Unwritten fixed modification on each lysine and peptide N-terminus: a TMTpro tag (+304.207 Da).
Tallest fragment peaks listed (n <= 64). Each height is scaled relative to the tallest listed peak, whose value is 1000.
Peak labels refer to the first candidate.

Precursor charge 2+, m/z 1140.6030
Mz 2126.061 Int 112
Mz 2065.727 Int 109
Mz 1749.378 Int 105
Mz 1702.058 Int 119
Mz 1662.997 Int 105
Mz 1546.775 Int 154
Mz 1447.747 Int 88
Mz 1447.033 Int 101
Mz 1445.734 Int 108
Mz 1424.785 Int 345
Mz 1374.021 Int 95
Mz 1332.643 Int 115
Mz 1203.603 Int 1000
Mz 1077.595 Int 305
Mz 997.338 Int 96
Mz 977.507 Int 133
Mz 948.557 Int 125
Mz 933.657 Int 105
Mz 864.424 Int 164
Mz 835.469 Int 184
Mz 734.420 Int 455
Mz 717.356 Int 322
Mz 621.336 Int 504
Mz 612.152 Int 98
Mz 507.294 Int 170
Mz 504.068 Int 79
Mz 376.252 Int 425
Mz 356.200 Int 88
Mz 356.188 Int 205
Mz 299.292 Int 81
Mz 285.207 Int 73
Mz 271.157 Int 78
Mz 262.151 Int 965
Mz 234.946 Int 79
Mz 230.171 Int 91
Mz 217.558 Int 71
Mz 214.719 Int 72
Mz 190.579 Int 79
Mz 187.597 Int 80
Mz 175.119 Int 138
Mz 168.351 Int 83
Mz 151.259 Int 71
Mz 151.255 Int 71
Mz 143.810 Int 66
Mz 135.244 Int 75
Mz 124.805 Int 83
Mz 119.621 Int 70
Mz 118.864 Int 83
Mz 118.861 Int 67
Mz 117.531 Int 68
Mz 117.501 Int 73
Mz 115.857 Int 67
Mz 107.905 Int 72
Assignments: 175.119 -> y1 +R, 262.151 -> y2 +S, 717.356 -> y7, 864.424 -> y8 +F, 977.507 -> y9 +I, 1203.603 -> y11 +PE, 1332.643 -> y12 +E, 1445.734 -> y13 +L, 1546.775 -> y14 +T, 376.252 -> b1 +A, 507.294 -> b2 +M, 621.336 -> b3 +N, 734.420 -> b4 +L, 835.469 -> b5 +T, 948.557 -> b6 +L, 1077.595 -> b7 +E
Best candidate: AMNLTLEPEIFPAATDSR
Confidence: high
Formula: C94[13C]7H163N23[15N]2O32S
Backbone bonds with an ion: 12 of 17
Protein: Aminoacylase-1 (Acy1, Q99JW2)
Residues: 333-350
Taxon: Mus musculus
Order not shown by the fragments: P8-E9, P12-D16

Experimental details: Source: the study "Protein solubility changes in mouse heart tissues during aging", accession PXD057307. This sample is of Mus musculus origin. Recorded for this sample: material: heart tissue; fraction: 40. The sample was digested using trypsin. The instrument in this experiment was Q Exactive HF; ions were fragmented by HCD.